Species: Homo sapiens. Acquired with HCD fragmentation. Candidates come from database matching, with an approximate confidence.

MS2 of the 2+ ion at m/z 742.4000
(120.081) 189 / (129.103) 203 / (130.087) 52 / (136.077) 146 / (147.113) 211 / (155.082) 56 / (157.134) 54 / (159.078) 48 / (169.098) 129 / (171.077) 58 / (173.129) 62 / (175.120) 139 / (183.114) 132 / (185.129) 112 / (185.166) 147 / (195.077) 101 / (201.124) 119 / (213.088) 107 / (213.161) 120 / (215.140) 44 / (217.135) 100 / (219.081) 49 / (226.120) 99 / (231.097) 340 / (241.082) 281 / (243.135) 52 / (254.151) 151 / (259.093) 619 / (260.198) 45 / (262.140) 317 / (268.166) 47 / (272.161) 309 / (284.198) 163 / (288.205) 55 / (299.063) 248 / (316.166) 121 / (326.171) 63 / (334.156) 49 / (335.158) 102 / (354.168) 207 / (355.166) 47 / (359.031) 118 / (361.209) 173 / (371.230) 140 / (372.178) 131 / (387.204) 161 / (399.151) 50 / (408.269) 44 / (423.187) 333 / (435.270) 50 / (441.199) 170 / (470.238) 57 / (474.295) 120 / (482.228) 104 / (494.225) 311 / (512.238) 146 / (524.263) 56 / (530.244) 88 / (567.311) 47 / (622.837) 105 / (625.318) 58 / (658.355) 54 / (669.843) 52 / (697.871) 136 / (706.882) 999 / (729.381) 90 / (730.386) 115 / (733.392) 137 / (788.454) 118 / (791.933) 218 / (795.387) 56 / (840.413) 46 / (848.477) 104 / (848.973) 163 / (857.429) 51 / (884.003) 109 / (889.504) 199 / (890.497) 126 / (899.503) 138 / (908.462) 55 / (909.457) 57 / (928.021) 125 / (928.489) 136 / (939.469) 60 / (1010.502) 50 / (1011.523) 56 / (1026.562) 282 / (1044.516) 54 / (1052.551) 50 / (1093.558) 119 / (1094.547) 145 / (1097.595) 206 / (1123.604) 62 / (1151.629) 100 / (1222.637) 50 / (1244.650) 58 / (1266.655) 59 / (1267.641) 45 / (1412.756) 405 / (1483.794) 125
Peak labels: 147.113 (y1 +K), 262.140 (y2 +D), 361.209 (y3 +V), 474.295 (y4 +L), 788.454 (y7 +SQV), 889.504 (y8 +T), 1026.562 (y9 +H), 1097.595 (y10 +A), 622.837 (y11 2+ +F), 658.355 (y12 2+ +A), 1412.756 (y13 +P), 706.882 (y13 2+), 169.098 (b2 +AP), 387.204 (b4 +AF), 1010.502 (b10), 1123.604 (b11 +L), 129.103 (y1-H2O), 130.087 (y1-NH3), 697.871 (y13-H2O 2+), 733.392 (parent-H2O 2+), 1483.794 (parent), 316.166 (int. PAF), 524.263 (int. PAFAH), 120.081 (F immonium)
Interpretation: APAFAHTSQVLVDK [99%]
Formula: C67H106N18O20
Error: +1.6 ppm
Protein: Multifunctional protein CAD (CAD, P27708)
Location: 579-592
Species: Homo sapiens
Measured neutral mass: 1482.785 Da
Order not shown by the fragments: S8-V10